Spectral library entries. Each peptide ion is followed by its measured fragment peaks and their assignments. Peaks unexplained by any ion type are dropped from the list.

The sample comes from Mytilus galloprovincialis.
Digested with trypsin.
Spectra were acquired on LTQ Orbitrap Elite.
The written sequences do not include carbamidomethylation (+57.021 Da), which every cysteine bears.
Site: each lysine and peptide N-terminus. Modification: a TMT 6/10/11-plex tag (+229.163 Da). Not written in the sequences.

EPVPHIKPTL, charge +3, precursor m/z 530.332
110.071 (121) immonium H
215.139 (46) y2-H2O
230.170 (999) cleaved tag
233.150 (46) y2
330.203 (53) y3
331.218 (57) a1
359.212 (342) b1
456.265 (295) b2
527.339 (258) a3
555.334 (966) b3
608.407 (36) int(HIK)
652.388 (40) b4
687.460 (170) y4
705.459 (30) int(PHIK)
761.448 (67) a5
789.444 (67) b5
800.545 (65) y5
Confidence in the match: firm, 99%

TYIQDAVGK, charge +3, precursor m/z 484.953
101.070 (118) immonium Q
136.076 (61) immonium Y
216.098 (24) int(QD-CO)
230.170 (418) cleaved tag
244.093 (94) int(QD)
303.223 (48) a1
331.218 (295) b1
376.275 (174) y1
433.297 (924) y2
466.285 (202) a2
494.282 (999) b2
532.366 (305) y3
579.370 (169) a3
603.400 (62) y4
607.365 (468) b3
718.430 (76) y5
735.427 (114) b4
833.424 (41) b5-NH3
850.451 (538) b5
921.489 (152) b6
Confidence in the match: firm, 99%

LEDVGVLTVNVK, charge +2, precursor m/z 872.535
230.170 (999) cleaved tag
315.167 (46) int(TVN)
315.260 (198) a1
343.254 (149) b1
376.276 (237) y1
444.303 (67) a2
472.297 (147) b2
475.344 (84) y2
572.359 (37) y3-NH3
587.323 (723) b3
589.386 (258) y3
658.398 (68) a4
686.391 (201) b4
688.455 (97) y4
743.414 (557) b5
789.504 (135) y5
814.486 (186) a6
842.482 (438) b6
902.585 (89) y6
927.567 (62) a7
955.566 (225) b7
1038.603 (101) b8-H2O
1056.607 (93) b8
1058.676 (87) y8
1137.670 (44) b9-H2O
1155.677 (38) b9
1157.737 (31) y9
Confidence in the match: firm, 99%

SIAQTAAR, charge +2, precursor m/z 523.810
101.070 (116) immonium Q
158.092 (173) y1-NH3
175.119 (573) y1
229.130 (160) y2-NH3
230.170 (999) cleaved tag
246.156 (80) y2
300.167 (96) y3-NH3
317.203 (262) b1
402.292 (108) a2
430.288 (208) b2
473.328 (68) a3
501.323 (462) b3
617.335 (162) y6
629.381 (293) b4
712.420 (101) b5-H2O
730.424 (201) b5
Confidence in the match: firm, 99%